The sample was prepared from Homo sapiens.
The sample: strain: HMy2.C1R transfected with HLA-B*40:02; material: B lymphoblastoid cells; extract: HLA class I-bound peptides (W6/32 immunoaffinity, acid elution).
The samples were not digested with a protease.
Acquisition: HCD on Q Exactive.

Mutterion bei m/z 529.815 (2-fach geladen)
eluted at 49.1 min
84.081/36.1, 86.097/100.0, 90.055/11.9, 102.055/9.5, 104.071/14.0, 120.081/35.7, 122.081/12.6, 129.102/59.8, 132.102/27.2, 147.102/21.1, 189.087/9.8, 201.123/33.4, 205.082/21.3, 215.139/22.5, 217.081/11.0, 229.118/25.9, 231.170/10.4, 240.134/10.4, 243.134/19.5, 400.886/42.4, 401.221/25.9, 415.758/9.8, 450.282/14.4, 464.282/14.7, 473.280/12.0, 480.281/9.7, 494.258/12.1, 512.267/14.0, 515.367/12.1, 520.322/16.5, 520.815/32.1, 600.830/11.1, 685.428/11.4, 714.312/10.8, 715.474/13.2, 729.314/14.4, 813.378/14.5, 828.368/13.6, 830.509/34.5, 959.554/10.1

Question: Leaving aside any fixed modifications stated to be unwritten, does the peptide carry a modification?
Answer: No, none.

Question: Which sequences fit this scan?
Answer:
1) VEDSIVRKL (99%)

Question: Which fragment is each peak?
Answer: 84.081 = imm. K-NH3, 86.097 = imm. L/I, 102.055 = imm. E, 132.102 = y1, 201.123 = a2, 229.118 = b2, 415.758 = y7++, 480.281 = y8++, 515.367 = y4, 520.815 = precursor-H2O++, 715.474 = y6, 830.509 = y7, 959.554 = y8